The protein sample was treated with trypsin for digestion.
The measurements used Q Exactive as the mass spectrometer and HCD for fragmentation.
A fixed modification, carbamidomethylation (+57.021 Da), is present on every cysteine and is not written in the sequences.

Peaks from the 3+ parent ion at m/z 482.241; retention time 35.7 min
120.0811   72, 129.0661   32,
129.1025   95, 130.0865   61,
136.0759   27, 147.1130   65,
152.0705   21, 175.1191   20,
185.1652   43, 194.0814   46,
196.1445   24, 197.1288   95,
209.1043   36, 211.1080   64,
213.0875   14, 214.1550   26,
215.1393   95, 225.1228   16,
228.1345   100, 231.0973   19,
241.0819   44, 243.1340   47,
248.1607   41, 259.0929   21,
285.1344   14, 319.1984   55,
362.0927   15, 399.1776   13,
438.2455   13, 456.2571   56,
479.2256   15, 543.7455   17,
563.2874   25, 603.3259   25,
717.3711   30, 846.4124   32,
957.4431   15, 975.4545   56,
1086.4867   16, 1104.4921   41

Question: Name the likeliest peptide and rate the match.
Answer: VQIEEENFHATK, probability 0.99

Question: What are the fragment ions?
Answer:
- imm. F, 120.0811
- y1-H2O, 129.1025
- y1-NH3, 130.0865
- y1, 147.1130
- int HA, 209.1043
- b2-NH3, 211.1080
- int IE-CO, 215.1393
- int IE-H2O, 225.1228
- b2, 228.1345
- int EE-CO, 231.0973
- int EE-H2O, 241.0819
- int IE, 243.1340
- y2, 248.1607
- int EE, 259.0929
- int FH, 285.1344
- y3, 319.1984
- int NFH, 399.1776
- y4-H2O, 438.2455
- y4, 456.2571
- y8-H2O^2, 479.2256
- y9-H2O^2, 543.7455
- y5, 603.3259
- y6, 717.3711
- y7, 846.4124
- y8-H2O, 957.4431
- y8, 975.4545
- y9-H2O, 1086.4867
- y9, 1104.4921

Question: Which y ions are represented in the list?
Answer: y1, y2, y3, y4, y5, y6, y7, y8 and y9.